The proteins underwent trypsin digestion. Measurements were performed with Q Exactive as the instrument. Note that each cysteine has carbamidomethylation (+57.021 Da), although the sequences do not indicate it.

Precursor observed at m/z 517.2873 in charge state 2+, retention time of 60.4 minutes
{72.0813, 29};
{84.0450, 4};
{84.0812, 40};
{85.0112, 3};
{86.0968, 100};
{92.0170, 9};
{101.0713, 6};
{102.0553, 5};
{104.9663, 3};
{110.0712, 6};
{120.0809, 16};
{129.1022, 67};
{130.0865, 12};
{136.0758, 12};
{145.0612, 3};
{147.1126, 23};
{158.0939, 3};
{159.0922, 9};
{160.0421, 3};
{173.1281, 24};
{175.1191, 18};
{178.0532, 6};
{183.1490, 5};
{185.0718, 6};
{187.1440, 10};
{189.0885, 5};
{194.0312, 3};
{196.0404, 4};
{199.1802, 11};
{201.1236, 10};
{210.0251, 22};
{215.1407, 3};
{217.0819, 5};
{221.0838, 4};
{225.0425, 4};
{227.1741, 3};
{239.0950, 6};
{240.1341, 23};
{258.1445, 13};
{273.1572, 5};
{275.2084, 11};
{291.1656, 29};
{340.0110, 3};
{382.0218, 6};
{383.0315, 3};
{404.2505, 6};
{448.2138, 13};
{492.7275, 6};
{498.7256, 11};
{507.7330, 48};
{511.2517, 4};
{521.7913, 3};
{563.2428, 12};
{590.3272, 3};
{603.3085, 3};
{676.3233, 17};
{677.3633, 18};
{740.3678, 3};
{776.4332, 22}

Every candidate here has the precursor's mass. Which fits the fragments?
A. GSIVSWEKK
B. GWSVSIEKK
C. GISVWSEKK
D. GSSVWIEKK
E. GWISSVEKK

GSIVSWEKK, option A. b and y ions matched: 8 for A, 3 for B, 6 for C, 4 for D and 3 for E.

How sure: near certain, 99%
Ions assigned: [(86.10, "imm(L/I)"), (129.10, "y1-18"), (84.08, "imm(K-17)"), (72.08, "imm(V)"), (240.13, "b3-18"), (147.11, "y1"), (776.43, "y6"), (677.36, "y5"), (258.14, "b3"), (130.09, "y1-17"), (275.21, "y2"), (159.09, "imm(W)"), (404.25, "y3"), (102.06, "imm(E)"), (84.05, "imm(E-18)"), (590.33, "y4"), (145.06, "b2")]